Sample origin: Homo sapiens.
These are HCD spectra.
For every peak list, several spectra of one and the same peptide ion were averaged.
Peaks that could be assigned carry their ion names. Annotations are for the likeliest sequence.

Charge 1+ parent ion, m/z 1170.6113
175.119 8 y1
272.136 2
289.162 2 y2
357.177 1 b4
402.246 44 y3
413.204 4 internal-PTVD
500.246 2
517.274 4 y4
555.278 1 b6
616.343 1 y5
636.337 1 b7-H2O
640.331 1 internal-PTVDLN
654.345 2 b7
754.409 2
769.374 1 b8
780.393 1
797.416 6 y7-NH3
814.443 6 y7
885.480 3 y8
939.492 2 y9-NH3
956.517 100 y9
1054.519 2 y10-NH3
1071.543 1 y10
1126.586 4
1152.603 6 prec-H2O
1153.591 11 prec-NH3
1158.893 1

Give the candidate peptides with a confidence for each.
VDAAPTVDLNR
Match confidence: 99%

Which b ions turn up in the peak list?
b4, b6, b7 and b8.